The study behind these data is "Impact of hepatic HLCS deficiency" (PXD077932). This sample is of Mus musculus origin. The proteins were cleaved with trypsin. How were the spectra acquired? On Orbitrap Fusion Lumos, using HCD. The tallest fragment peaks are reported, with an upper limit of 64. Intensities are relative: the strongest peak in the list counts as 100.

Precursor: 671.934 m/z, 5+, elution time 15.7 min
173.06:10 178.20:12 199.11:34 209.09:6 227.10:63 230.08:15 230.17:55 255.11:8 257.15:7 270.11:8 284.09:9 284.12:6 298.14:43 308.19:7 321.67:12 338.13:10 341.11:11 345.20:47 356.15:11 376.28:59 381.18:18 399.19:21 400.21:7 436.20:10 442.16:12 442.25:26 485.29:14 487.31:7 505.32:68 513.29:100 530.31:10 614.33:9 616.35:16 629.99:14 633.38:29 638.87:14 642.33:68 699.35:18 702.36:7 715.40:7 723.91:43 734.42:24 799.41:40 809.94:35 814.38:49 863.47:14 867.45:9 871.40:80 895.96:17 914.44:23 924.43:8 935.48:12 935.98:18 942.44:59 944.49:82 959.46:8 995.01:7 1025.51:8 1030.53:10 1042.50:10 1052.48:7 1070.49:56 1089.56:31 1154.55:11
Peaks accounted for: y1 = 376.28, y2 = 505.32, y3 = 633.38, y4 = 734.42, y5 = 863.47, y7 = 1089.56, y8++ = 723.91, y10++ = 809.94, y11++ = 867.45, y12++ = 895.96, y13++ = 944.49, y13+++ = 629.99, y14++ = 995.01, y15++ = 1030.53, b1 = 345.20, b2 = 442.25, b3 = 513.29, b4 = 642.33, b5 = 699.35, b6 = 814.38, b7 = 871.40, b8 = 942.44, b9 = 1070.49, y2-H2O = 487.31, y3-NH3 = 616.35, y3-H2O++ = 308.19, y8-NH3++ = 715.40, y13-H2O++ = 935.48, y13-NH3++ = 935.98, b8-H2O = 924.43, b9-H2O = 1052.48, a3 = 485.29, a4 = 614.33, a8 = 914.44, a9 = 1042.50, internal-GN(deam) = 173.06, internal-TP = 199.11, internal-PE-H2O = 209.09, internal-PE = 227.10, internal-GN(deam)G = 230.08, internal-PGD = 270.11, internal-PAE = 298.14, internal-PEE-H2O = 338.13, internal-PEE = 356.15, internal-PEAT = 399.19, internal-PGDGD = 442.16, internal-GDK(tmt) = 530.31, internal-PGDGDK(tmt) = 799.41, intact tag = 230.17
Sequence: (tmt)-DPAEGN(deam)GAQPEATPGDGDK(tmt)PEETQEK(tmt), probability 99%
Species: Mus musculus | Neutral mass: 3354.634 Da | Residues the ladder does not order: P10-E11, G17-D18, P20-E21